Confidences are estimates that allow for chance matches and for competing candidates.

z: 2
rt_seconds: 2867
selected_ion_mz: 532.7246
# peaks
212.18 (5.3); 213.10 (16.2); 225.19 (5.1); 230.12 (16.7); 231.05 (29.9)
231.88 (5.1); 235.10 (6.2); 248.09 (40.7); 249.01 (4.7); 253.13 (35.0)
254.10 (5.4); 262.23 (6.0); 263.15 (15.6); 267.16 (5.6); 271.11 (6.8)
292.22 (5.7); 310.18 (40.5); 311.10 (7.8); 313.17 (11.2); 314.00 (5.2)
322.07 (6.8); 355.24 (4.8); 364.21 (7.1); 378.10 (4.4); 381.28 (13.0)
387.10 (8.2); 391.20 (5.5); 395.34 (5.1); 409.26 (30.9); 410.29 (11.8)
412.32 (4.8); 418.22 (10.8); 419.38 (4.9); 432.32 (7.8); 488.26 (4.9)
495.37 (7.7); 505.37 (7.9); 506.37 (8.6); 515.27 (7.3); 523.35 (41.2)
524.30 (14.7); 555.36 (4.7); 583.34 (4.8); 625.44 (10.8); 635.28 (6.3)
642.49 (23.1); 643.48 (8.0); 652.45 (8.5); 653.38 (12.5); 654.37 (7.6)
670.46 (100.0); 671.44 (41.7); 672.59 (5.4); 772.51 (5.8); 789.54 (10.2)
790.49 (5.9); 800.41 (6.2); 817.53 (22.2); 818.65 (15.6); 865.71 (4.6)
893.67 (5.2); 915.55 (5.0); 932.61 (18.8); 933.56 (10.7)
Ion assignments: 248.09 -> y2 +DN | 395.34 -> y3 +F | 253.13 -> b2 +DH | 310.18 -> b3 +G | 409.26 -> b4 +V | 523.35 -> b5 +N | 670.46 -> b6 +F | 817.53 -> b7 +F | 932.61 -> b8 +D | 230.12 -> y2-18 | 231.05 -> y2-17 | 235.10 -> b2-18 | 292.22 -> b3-18 | 391.20 -> b4-18 | 505.37 -> b5-18 | 506.37 -> b5-17 | 652.45 -> b6-18 | 653.38 -> b6-17 | 800.41 -> b7-17 | 915.55 -> b8-17 | 225.19 -> a2 | 381.28 -> a4 | 410.29 -> b4 13C | 524.30 -> b5 13C | 671.44 -> b6 13C | 933.56 -> b8 13C
Proposed sequence: DHGVNFFDN
Estimated confidence: near certain
Mods: none
Formula: C47H61N13O16
Mass error: -1.2 ppm
Share of listed intensity explained: 65%
Backbone bonds with an ion: 7 of 8
Source protein: Probable voltage-gated potassium channel subunit beta (KAB1, O23016)
Residues: 42-50
Protein's organism: Arabidopsis thaliana
Precursor neutral mass: 1063.435 Da
Residues whose order the peaks leave open: D1-H2

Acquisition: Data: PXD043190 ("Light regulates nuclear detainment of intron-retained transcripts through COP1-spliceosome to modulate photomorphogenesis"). Sample organism: Arabidopsis thaliana. Sample details: genotype: DCS4 overexpression (Flag tag); treatment: immunoprecipitation bait DCS4 (Flag tag). Proteolytic enzyme: trypsin. Recorded with HCD fragmentation (instrument: Orbitrap Fusion). Fragment masses are of low resolution, good to about 0.5 m/z.